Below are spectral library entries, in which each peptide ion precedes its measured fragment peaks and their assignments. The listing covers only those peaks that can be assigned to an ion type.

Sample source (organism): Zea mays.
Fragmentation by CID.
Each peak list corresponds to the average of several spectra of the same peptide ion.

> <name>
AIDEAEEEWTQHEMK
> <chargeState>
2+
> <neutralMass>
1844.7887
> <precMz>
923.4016
429.193 [0.18] [b(4)]
500.226 [0.51] [b(5)]
544.253 [0.25] [y(4)]
601.281 [0.14] [a(6)]
629.271 [0.58] [b(6)]
664.779 [0.20] [y(10)-H2O++]
672.305 [0.55] [y(5)]
730.321 [0.17] [a(7)]
755.339 [0.28] [y(6)-H2O]
758.309 [0.73] [b(7)]
773.352 [0.52] [y(6)]
773.816 [0.75] [y(12)++]
822.319 [0.18] [y(13)-H2O++]
822.813 [0.33] [y(13)-NH3++]
831.330 [1.00] [y(13)++]
887.351 [0.19] [b(8)]
914.388 [0.59] [p-H2O++]
959.427 [0.49] [y(7)]
1088.479 [0.31] [y(8)]
1217.517 [0.40] [y(9)]
Estimated probability: 99%